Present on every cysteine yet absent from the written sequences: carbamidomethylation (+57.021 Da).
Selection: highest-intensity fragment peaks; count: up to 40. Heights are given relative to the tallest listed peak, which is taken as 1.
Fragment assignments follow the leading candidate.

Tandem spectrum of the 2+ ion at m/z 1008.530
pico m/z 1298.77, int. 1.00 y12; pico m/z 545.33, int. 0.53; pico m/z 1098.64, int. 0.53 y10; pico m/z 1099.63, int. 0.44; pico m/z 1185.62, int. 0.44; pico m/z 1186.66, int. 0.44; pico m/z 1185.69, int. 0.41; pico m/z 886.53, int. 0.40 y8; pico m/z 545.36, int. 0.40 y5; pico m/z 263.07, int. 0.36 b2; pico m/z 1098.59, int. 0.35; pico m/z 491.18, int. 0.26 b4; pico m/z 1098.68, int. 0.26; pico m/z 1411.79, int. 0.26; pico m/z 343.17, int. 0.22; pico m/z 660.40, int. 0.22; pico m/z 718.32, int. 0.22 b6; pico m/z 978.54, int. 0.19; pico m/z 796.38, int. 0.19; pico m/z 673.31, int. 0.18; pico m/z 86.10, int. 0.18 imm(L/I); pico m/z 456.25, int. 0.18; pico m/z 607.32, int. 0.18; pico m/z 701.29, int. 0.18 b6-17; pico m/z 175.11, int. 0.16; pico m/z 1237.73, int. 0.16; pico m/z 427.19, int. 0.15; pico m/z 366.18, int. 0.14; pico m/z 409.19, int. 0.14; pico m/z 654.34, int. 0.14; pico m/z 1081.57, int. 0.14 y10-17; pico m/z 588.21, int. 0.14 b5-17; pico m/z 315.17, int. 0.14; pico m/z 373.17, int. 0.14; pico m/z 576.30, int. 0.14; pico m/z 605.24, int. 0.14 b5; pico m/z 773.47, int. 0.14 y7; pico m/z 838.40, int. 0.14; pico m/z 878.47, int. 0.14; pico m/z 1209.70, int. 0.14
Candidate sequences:
#1 DM[Oxidation]IDNLLSPDLIDGVLTR [probable, 90%]
Formula: C86H146N22O31S | Calculated mass: 2015.0245 Da | Explained intensity: 40% | Bonds covered: 8 of 17 | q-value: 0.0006 | Residues the ladder does not order: D1-M2, I3-D4, L7-S8, P9-D10, I12-D13, G14-R18

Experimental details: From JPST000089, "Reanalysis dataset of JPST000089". Organism: Homo sapiens. Sample details: strain: TIG-120; material: dermal fibroblast cells. Protease for the digest: trypsin. The instrument was TripleTOF 5600.